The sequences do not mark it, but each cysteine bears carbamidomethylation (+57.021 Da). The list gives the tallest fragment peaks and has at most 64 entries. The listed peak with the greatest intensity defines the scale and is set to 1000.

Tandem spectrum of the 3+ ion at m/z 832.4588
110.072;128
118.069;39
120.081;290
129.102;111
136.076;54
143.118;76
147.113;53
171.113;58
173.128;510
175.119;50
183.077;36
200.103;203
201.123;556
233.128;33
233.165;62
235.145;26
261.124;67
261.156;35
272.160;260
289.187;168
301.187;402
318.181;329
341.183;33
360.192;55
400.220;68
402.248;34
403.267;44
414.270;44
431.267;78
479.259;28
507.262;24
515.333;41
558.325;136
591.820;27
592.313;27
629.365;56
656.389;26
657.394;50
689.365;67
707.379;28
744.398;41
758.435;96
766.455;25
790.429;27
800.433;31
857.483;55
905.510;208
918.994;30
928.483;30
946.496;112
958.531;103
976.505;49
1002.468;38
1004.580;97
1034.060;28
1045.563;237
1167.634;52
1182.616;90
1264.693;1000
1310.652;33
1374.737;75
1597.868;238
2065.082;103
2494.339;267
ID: GLFIIDKEGVIQHSTIN[Deamidated]NLGIGR (confidence 90%); or GLFIIDKEGVIQHSTINN[Deamidated]LGIGR (confidence 10%)
The fragments leave the site open.
Molecular formula: C111H183N31O34
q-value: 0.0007
Protein: 2-Cys peroxiredoxin BAS1, chloroplastic (LOC100842398, I1IXL1)
Position in protein: 190-212
Species: Brachypodium distachyon
Observed mass: 2494.355 Da
Marked peaks (top candidate):
175.119 y1
402.248 y4
515.333 y5
629.365 y6
744.398 y7
857.483 y8
958.531 y9
1045.563 y10
1182.616 y11
591.820 y11++
790.429 y15++
918.994 y17++
976.505 y18++
2065.082 y19
171.113 b2
318.181 b3
431.267 b4
143.118 a2
403.267 a4
110.072 H immonium
120.081 F immonium

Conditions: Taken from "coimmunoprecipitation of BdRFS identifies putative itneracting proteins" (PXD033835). Species of origin: Brachypodium distachyon. Recorded for this sample: material: leaf; health: healthy; extract: co-immunoprecipitation eluate, in-gel trypsin digest. Enzymatic digestion was performed using trypsin. MS/MS acquired on Q Exactive HF. These are deconvoluted peaks, so an ion of higher charge, the precursor included, can appear at its 1+ m/z.